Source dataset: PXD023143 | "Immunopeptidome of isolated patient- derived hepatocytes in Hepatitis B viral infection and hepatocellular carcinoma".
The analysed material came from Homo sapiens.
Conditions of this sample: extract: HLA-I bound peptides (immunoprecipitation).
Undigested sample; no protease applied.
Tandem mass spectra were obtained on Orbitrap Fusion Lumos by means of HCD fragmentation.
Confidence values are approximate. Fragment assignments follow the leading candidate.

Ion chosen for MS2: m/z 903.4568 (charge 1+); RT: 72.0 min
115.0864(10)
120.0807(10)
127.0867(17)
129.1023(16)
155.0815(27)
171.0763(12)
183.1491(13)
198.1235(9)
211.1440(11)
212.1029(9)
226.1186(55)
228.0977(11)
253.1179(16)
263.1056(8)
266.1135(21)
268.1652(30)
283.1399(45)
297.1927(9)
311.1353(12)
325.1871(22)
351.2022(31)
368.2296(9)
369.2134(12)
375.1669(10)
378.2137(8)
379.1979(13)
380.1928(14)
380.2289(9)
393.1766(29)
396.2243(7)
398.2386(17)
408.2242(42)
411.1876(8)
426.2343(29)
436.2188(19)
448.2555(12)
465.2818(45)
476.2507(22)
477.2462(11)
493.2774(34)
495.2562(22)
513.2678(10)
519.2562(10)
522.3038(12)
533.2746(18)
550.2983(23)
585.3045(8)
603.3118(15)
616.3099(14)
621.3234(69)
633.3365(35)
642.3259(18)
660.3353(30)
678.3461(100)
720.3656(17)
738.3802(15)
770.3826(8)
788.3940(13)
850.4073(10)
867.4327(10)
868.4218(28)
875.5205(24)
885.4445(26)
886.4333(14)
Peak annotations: 253.12 y2 | 411.19 y4 | 621.32 y6 | 678.35 y7 | 226.12 b2 | 283.14 b3 | 380.19 b4 | 493.28 b5 | 550.30 b6 | 738.38 b8 | 393.18 y4-H2O | 603.31 y6-H2O | 660.34 y7-H2O | 788.39 y8-H2O | 476.25 b5-NH3 | 533.27 b6-NH3 | 633.34 b7-H2O | 720.37 b8-H2O | 198.12 a2 | 465.28 a5 | 522.30 a6 | 885.44 precursor-H2O | 886.43 precursor-NH3 | 127.09 internal-GP-CO | 155.08 internal-GP | 183.15 internal-PL-CO | 211.14 internal-PL | 268.17 internal-GPL | 325.19 internal-GPLG | 369.21 internal-PLGT | 396.22 internal-QGPL | 120.08 Imm-F
Candidate peptides: {"PQGPLGTSF": "confident"}
PTMs: none
Error: -0.3 ppm
Share of listed intensity explained: 63%
Bond coverage: 7 of 8
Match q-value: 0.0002
Source protein: Thioredoxin-interacting protein (TXNIP, Q9H3M7)
Species: Homo sapiens
Order not fixed by the main ion series: P1-Q2